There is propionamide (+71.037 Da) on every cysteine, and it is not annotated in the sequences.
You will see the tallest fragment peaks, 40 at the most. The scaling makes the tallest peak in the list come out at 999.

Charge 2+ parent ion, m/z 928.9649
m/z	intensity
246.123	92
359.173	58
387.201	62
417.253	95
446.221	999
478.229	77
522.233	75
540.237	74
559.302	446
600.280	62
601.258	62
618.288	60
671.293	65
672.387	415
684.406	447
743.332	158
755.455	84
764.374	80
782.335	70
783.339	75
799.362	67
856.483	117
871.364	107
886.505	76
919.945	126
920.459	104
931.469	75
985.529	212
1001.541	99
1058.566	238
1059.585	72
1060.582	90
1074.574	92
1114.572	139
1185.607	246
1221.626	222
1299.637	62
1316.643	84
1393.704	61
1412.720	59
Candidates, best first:
1. YTVNSAYGDTIIIPCR - 99%
PTMs: only the fixed ones
Molecular formula: C82H129N21O26S
Precursor mass error: +0.8 ppm
Intensity explained: 52%
Bond coverage: 8 of 15
Observed mass: 1855.915 Da
Order taken from the database: Y1-N4, S5-A6, T10-I11, P14-R16
Ion assignments: 446.221 = y3 | 478.229 = b4 | 559.302 = y4 | 618.288 = b6-H2O | 672.387 = y5 | 782.335 = b7-NH3 | 799.362 = b7 | 886.505 = y7 | 919.945 = precursor-H2O++ | 920.459 = precursor-NH3++ | 1001.541 = y8 | 1058.566 = y9 | 1221.626 = y10 | 1393.704 = b13-H2O

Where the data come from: organism=Homo sapiens. Conditions of this sample: material: cerebral cortex; clinical group: chronic traumatic encephalopathy; extract: sarkosyl-insoluble fraction. Digest: trypsin. Acquisition was done on timsTOF Pro.